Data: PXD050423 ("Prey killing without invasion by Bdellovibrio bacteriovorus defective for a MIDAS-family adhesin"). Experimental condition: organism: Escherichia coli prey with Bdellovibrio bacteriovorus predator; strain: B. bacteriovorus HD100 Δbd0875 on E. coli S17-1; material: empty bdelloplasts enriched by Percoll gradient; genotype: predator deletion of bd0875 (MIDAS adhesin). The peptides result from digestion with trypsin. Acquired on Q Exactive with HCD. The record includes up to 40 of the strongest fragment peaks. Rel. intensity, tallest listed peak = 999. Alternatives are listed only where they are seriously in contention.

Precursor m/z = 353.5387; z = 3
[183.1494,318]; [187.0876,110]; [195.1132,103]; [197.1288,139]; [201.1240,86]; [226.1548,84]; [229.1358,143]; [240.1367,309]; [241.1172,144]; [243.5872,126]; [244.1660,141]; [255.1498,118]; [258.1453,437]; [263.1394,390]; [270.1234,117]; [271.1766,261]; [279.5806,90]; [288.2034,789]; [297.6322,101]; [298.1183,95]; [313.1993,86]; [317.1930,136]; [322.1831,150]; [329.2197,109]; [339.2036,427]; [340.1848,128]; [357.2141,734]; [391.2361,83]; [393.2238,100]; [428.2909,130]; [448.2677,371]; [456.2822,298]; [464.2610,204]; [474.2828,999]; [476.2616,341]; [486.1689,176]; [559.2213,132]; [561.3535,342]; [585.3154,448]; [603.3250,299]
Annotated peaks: 474.2828: y3 | 288.2034: y2 | 357.2141: b3 | 585.3154: y4-18 | 258.1453: b2 | 339.2036: b3-18 | 240.1367: b2-18 | 603.3250: y4 | 456.2822: b4 | 271.1766: y2-17 | 241.1172: b2-17 | 340.1848: b3-17 | 329.2197: a3
Sequences that fit:
1. KEVVEWLR (99%)
Modified residues: none | Chemical formula: C49H79N13O13 | Theoretical neutral mass: 1057.5920 Da | Explained intensity: 55% | Bond coverage: 5 of 7 | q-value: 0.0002 | Neutral mass: 1057.594 Da